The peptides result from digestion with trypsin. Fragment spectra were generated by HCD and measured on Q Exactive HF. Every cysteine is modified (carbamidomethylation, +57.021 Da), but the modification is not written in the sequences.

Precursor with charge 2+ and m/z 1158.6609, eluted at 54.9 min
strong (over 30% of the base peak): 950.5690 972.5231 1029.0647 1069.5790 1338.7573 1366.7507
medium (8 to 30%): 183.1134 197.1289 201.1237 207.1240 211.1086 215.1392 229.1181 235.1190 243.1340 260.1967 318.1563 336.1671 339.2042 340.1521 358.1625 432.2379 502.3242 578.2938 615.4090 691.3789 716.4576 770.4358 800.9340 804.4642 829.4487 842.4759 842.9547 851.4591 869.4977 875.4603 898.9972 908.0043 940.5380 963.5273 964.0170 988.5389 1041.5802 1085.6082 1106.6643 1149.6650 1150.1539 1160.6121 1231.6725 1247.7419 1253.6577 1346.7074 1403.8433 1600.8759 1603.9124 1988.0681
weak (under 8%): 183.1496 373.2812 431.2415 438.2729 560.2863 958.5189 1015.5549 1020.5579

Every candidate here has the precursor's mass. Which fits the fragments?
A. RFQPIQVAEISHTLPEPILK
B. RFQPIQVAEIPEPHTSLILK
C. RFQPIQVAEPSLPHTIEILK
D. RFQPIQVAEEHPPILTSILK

Select C (RFQPIQVAEPSLPHTIEILK).

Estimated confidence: 99%
Annotated peaks:
  1366.7507 b12+
  1069.5790 b9+
  972.5231 b17++
  1338.7573 a12+
  1029.0647 b18++
  950.5690 y8+
  235.1190 internal-PH
  578.2938 internal-PHTIE
  851.4591 b15++
  1247.7419 y11+
  1150.1539 prec-NH3++
  898.9972 b16-H2O++
  502.3242 y4+
  615.4090 y5+
  1085.6082 b19++
  800.9340 b14++
  691.3789 internal-PHTIEI
  940.5380 b8+
  964.0170 b17-NH3++
  432.2379 b3+
  1600.8759 b14+
  339.2042 internal-QPI
  1149.6650 prec-H2O++
  201.1237 internal-SL
  716.4576 y6+
  197.1289 internal-TI-H2O
  908.0043 b16++
  869.4977 b7+
  770.4358 b6+
  215.1392 internal-TI
  243.1340 internal-IE
  336.1671 internal-PHT
  260.1967 y2+
  183.1134 internal-SL-H2O
  1253.6577 b11+
  207.1240 internal-PH-CO
  1041.5802 a9+
  318.1563 internal-PHT-H2O
  438.2729 internal-PIQV
  1020.5579 b18-NH3++
  373.2812 y3+